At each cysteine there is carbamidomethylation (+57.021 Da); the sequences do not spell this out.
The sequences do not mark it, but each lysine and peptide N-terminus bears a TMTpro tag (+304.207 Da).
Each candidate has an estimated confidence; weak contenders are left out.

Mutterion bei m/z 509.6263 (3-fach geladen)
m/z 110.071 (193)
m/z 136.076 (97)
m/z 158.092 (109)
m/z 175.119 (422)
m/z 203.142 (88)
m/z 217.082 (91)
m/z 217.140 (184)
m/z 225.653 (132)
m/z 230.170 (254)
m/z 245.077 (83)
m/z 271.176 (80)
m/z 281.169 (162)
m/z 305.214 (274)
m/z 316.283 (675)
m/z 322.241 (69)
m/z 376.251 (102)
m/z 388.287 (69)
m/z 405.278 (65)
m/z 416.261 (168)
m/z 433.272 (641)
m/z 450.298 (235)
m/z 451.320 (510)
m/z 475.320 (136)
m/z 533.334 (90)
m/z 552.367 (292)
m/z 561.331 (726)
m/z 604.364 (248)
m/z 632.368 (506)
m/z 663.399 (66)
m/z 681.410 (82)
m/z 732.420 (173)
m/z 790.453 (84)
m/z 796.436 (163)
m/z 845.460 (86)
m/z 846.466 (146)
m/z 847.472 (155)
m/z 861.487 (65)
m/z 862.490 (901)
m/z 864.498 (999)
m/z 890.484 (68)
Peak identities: 305.214 = whole tag | 405.278 = a1 | 433.272 = b1 | 451.320 = y1 | 533.334 = a2 | 552.367 = y2 | 561.331 = b2 | 632.368 = b3 | 663.399 = y3-H2O | 681.410 = y3 | 796.436 = y4 | 846.466 = b5 | 847.472 = b5 iso1
ID: QQAVDETK (99%)
Theoretical neutral mass: 1525.8597 Da
Mass error: -1.7 ppm
Backbone bonds with an ion: 7 of 7
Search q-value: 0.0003
Observed mass: 1525.857 Da
Order not shown by the fragments: none

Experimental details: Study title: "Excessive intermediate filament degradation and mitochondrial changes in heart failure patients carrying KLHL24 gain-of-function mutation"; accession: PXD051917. The biological material was derived from Homo sapiens. Digestion enzyme: trypsin. The peptide ions were fragmented by HCD; the mass spectrometer was Orbitrap Exploris 480.